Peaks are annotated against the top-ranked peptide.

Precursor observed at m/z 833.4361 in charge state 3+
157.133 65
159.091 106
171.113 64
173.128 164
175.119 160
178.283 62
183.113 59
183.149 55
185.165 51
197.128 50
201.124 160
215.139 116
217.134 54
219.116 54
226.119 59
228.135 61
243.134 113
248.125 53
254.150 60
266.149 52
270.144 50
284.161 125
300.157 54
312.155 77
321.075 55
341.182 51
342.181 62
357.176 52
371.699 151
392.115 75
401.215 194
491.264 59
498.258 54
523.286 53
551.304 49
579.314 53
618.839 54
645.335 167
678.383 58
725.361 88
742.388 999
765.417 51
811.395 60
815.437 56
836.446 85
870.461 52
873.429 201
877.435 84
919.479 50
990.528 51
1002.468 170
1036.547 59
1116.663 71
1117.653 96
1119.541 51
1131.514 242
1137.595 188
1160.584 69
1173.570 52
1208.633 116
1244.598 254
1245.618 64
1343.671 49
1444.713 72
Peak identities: internal VA = 171.113, a2 = 173.128, y1 = 175.119, b2-H2O = 183.113, b2 = 201.124, internal LE-CO = 215.139, internal LE = 243.134, b3-H2O = 284.161, internal PDV = 312.155, internal PPF = 342.181, y6²⁺ = 371.699, y3 = 401.215, y5 = 645.335, y6-NH3 = 725.361, y6 = 742.388, b9 = 870.461, y7 = 873.429, y8 = 1002.468, y9 = 1131.514, y10 = 1244.598, y11 = 1343.671, y12 = 1444.713
Proposed peptide: LSTVASPDVLATVLEEMPPFPER
Match confidence: firm, 99%
Modifications: none | Molecular formula: C112H180N26O36S | Calculated mass: 2497.2774 Da | Precursor error: +3.6 ppm | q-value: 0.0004 | Observed mass: 2497.286 Da | Order not fixed by the main ion series: L1-S2, T3-V9, L10-A11, P19-F20, P21-E22

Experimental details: Proteins were subjected to digestion with trypsin. The mass spectrometer used for acquisition was Orbitrap Fusion Lumos.